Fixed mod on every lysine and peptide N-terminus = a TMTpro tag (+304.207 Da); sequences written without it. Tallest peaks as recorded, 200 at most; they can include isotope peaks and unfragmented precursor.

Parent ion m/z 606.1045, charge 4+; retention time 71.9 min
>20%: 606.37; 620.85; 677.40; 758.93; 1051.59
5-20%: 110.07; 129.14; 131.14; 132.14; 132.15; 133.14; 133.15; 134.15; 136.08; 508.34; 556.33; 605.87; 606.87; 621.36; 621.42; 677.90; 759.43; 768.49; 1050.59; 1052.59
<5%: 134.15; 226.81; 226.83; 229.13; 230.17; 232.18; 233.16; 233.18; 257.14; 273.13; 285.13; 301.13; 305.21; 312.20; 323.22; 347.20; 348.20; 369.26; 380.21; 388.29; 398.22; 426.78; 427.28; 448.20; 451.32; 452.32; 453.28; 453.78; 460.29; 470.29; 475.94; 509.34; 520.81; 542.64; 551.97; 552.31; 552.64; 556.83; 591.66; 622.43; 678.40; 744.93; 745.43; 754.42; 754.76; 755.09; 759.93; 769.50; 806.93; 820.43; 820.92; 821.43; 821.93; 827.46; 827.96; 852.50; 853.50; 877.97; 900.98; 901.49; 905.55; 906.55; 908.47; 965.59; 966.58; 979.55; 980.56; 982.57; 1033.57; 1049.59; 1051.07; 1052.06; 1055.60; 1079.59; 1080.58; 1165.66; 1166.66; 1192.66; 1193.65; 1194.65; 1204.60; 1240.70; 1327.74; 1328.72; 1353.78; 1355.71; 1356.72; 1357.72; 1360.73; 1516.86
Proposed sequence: KDSTAELYHFIGK 99%
Modified residues: only the fixed ones
Formula: C93[13C]21H180N20[15N]6O30
Error: +0.1 ppm
Matched intensity: 65%
Cleavages seen: 12 of 12
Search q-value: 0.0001
Identified fragments: 110.07 (immonium H); 129.14 (reporter); 131.14 (reporter); 132.14 (reporter); 132.15 (reporter); 133.14 (reporter); 133.15 (reporter); 134.15 (reporter); 134.15 (reporter); 136.08 (immonium Y); 257.14 (HF-CO internal); 273.13 (YH-CO internal); 285.13 (HF internal); 301.13 (YH internal); 305.21 (cleaved tag); 369.26 (b1^2); 398.22 (HFI internal); 426.78 (b2^2); 427.28 (b2^2 13C); 448.20 (YHF internal); 451.32 (y1); 452.32 (y1 13C); 453.28 (y5^2); 453.78 (y5^2 13C); 470.29 (b3^2); 508.34 (y2); 509.34 (y2 13C); 520.81 (b4^2); 551.97 (b9^3); 552.31 (b9^3 13C); 552.64 (b9^3 13C2); 556.33 (b5^2); 556.83 (b5^2 13C); 620.85 (b6^2); 621.36 (b6^2 13C); 621.42 (y3); 622.43 (y3 13C); 677.40 (b7^2); 677.90 (b7^2 13C); 678.40 (b7^2 13C2); 758.93 (b8^2); 759.43 (b8^2 13C); 759.93 (b8^2 13C2); 768.49 (y4); 769.50 (y4 13C); 827.46 (b9^2); 827.96 (b9^2 13C); 900.98 (b10^2); 901.49 (b10^2 13C); 905.55 (y5); 1051.59 (y6-NH3); 1052.59 (y6-NH3 13C); 1240.70 (b6); 1353.78 (b7); 1516.86 (b8)

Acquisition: The protein sample was treated with trypsin for digestion. These spectra were measured on Orbitrap Fusion Lumos.